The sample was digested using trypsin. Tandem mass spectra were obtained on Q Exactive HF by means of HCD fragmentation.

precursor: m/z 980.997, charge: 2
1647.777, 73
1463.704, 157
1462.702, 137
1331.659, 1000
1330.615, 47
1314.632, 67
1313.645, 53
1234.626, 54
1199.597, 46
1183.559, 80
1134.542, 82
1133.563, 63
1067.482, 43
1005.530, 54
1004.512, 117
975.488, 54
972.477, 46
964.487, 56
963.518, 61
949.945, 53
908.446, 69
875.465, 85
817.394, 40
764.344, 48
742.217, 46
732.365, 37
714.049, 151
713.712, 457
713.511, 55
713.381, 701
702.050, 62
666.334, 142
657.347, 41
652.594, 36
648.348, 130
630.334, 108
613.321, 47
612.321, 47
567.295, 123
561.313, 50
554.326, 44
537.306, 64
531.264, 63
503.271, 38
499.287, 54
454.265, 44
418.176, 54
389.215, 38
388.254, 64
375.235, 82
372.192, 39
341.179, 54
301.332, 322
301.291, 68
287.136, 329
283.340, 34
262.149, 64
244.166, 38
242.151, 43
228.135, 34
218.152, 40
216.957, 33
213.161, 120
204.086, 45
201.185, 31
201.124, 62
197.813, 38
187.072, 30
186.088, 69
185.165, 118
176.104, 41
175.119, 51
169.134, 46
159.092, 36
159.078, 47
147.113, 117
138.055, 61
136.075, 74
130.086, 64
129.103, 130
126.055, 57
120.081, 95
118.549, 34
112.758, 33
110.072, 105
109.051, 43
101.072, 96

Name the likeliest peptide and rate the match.
LVTGQMPTEEQVSWLSR - almost certain, 99%

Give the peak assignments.
Imm-Q = 101.07 | Imm-W = 159.09 | y1+ = 175.12 | a2+ = 185.17 | b2+ = 213.16 | y2+ = 262.15 | int. TGQ = 287.14 | y3+ = 375.24 | int. TGQM = 418.18 | b5+ = 499.29 | y4+ = 561.31 | b6-H2O+ = 612.32 | b6+ = 630.33 | y5+ = 648.35 | y11++ = 666.33 | y7+ = 875.47 | precursor-NH3++ = 972.48 | y8+ = 1004.51 | y9+ = 1133.56 | y10+ = 1234.63 | b12+ = 1313.65 | y11-NH3+ = 1314.63 | y11+ = 1331.66 | y12+ = 1462.70 | y12+ isotope = 1463.70 | y14+ = 1647.78

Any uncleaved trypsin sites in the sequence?
No missed cleavages.

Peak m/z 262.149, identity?
m/z 262.149: y2+, the last 2 residues (SR), charge 1+.

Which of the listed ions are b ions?
b2, b5, b6 and b12.

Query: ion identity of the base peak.
The ion y11+ gives the peak at m/z 1331.659; it corresponds to the last 11 residues (PTEEQVSWLSR), charge 1+.